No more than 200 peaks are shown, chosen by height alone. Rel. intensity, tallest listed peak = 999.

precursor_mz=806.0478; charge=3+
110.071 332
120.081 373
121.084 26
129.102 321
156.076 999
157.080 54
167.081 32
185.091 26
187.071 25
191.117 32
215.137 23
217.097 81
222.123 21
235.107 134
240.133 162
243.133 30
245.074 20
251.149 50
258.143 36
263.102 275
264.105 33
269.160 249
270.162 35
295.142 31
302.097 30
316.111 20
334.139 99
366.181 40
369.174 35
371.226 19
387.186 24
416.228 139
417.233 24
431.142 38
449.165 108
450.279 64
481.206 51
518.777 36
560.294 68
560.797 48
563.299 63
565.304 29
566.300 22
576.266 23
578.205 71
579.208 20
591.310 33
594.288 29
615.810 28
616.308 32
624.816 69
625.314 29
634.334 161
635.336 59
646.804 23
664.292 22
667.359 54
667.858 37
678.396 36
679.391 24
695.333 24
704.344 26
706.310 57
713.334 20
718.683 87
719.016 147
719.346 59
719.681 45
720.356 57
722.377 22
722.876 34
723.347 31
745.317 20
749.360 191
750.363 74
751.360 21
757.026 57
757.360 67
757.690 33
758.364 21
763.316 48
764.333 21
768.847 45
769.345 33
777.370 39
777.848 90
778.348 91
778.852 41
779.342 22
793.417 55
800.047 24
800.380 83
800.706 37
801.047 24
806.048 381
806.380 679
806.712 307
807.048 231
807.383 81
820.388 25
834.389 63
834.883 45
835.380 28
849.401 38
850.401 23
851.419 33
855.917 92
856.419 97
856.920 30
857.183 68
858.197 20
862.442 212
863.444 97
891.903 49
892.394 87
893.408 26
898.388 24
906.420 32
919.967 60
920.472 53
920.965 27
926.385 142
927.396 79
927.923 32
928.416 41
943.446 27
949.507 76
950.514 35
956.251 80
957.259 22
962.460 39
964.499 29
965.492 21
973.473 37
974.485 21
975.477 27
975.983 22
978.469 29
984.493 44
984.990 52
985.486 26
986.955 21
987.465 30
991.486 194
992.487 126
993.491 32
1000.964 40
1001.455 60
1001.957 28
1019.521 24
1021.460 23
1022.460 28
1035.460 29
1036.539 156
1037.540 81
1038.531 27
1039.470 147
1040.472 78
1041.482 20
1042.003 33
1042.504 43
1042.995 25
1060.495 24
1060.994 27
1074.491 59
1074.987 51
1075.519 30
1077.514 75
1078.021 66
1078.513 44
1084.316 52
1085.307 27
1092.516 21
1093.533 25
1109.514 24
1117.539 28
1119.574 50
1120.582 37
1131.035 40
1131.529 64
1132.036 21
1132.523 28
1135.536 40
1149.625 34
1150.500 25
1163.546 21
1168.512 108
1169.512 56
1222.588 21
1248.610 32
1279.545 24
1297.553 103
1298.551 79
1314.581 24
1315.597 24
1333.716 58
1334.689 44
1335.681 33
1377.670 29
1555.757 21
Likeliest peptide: FDADEKGYIEEKELDAFFLH (very strong)
PTMs: none; Molecular formula: C112H158N24O36; Calculated mass: 2415.1271 Da; Precursor error: -2.3 ppm; Matched intensity: 74%; Protein match: Secretagogin (SCGN, O76038); Protein positions: 24-43; Precursor neutral mass: 2415.122 Da; Order not shown by the fragments: none
Annotation:
H immonium: 110.071
F immonium: 120.081
F immonium iso1: 121.084
y1: 156.076
y1 iso1: 157.080
DA internal: 187.071
IE-CO internal: 215.137
a2: 235.107
EK-H2O internal: 240.133
IE internal: 243.133
DE internal: 245.074
y2-H2O: 251.149
EK internal: 258.143
b2: 263.102
b2 iso1: 264.105
y2: 269.160
y2 iso1: 270.162
FF internal: 295.142
DAD internal: 302.097
ADE internal: 316.111
b3: 334.139
y6-H2O^2: 366.181
EEK-H2O internal: 369.174
KEL internal: 371.226
EEK internal: 387.186
y3: 416.228
y3 iso1: 417.233
DADE internal: 431.142
b4: 449.165
DAFF internal: 481.206
y9^2: 560.294
y9^2 iso1: 560.797
y4: 563.299
b5: 578.205
b5 iso1: 579.208
y10-H2O^2: 615.810
y10-H2O^2 iso1: 616.308
y10^2: 624.816
y10^2 iso1: 625.314
y5: 634.334
y5 iso1: 635.336
b12^2: 713.334
y18^3: 718.683
y18^3 iso1: 719.016
y18^3 iso2: 719.346
y18^3 iso3: 719.681
b7-H2O: 745.317
y6: 749.360
y6 iso1: 750.363
y6 iso2: 751.360
y19^3: 757.026
y19^3 iso1: 757.360
y19^3 iso2: 757.690
b7: 763.316
b13-H2O^2: 768.847
b13-H2O^2 iso1: 769.345
b13^2: 777.848
b13^2 iso1: 778.348
b13^2 iso2: 778.852
p-H2O^3: 800.047
p^3: 806.048
p^3 iso1: 806.380
p^3 iso2: 806.712
p^3 iso3: 807.048
b14^2: 834.389
b14^2 iso1: 834.883
b14^2 iso2: 835.380
y14^2: 855.917
y14^2 iso1: 856.419
y14^2 iso2: 856.920
y7: 862.442
y7 iso1: 863.444
b15^2: 891.903
a8: 898.388
y15^2: 919.967
y15^2 iso1: 920.472
y15^2 iso2: 920.965
b8: 926.385
b8 iso1: 927.396
y8-H2O: 973.473
y8-H2O iso1: 974.485
y16-H2O^2: 975.477
y16-H2O^2 iso1: 975.983
y16^2: 984.493
y16^2 iso1: 984.990
y16^2 iso2: 985.486
y8: 991.486
y8 iso1: 992.487
y8 iso2: 993.491
b17^2: 1000.964
b9-H2O: 1021.460
b9-H2O iso1: 1022.460
b9: 1039.470
b9 iso1: 1040.472
b9 iso2: 1041.482
y17^2: 1042.003
y17^2 iso1: 1042.504
b18^2: 1074.491
b18^2 iso1: 1074.987
y18^2: 1077.514
y18^2 iso1: 1078.021
y18^2 iso2: 1078.513
y9: 1119.574
y9 iso1: 1120.582
b19^2: 1131.035
b19^2 iso1: 1131.529
b19^2 iso2: 1132.036
b10-H2O: 1150.500
b10: 1168.512
b10 iso1: 1169.512
b11-H2O: 1279.545
b11: 1297.553
b11 iso1: 1298.551
y11: 1377.670

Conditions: Source species: Homo sapiens. For these spectra the fragmentation method was HCD.